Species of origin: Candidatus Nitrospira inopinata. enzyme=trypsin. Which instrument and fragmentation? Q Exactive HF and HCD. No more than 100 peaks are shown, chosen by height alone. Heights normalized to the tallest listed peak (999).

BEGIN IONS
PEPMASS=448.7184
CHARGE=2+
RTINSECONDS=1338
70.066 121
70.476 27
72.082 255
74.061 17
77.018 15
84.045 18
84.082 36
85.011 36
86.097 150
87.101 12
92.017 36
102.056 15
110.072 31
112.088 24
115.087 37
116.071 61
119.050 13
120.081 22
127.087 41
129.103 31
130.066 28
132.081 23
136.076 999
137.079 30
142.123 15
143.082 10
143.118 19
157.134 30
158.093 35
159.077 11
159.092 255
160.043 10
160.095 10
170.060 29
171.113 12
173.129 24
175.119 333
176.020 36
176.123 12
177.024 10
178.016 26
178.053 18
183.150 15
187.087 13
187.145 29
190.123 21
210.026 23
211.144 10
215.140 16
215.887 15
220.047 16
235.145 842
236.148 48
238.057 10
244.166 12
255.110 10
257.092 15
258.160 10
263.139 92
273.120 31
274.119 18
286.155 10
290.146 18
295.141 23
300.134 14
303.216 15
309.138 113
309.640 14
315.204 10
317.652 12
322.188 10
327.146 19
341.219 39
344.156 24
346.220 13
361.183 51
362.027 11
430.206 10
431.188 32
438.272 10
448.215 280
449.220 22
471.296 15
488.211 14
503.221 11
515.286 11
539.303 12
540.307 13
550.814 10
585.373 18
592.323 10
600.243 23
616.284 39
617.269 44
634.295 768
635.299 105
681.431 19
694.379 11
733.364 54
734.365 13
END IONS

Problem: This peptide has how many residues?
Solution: The peptide has 7 residues.

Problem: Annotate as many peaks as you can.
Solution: 175.119 y1, 290.146 y2, 361.183 y3, 634.295 y5, 317.652 y5++, 733.364 y6, 263.139 b2, 158.093 y1-NH3, 273.120 y2-NH3, 344.156 y3-NH3, 430.206 y4-H2O, 431.188 y4-NH3, 616.284 y5-H2O, 617.269 y5-NH3, 309.138 y5-NH3++, 235.145 a2, 159.077 int SA, 258.160 int VW-CO, 274.119 int WS, 286.155 int VW, 72.082 V immonium, 112.088 R-NH3 immonium, 136.076 Y immonium, 159.092 W immonium, 137.079 Y immonium M+1, 160.095 W immonium M+1, 176.123 y1 M+1, 236.148 a2 M+1, 309.640 y5-NH3++ M+1, 635.299 y5 M+1, 734.365 y6 M+1

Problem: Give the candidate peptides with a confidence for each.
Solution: YVWSADR
Reliability: probable
Alternative assignments: none found

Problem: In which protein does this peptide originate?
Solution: YncE family protein (NITINOP_0139, A0A0S4KS31), residues 302 to 308.

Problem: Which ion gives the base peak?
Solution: The annotation at m/z 136.076 is Y immonium, which stands for the immonium ion of tyrosine.

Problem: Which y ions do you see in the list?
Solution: y1, y2, y3, y5 and y6.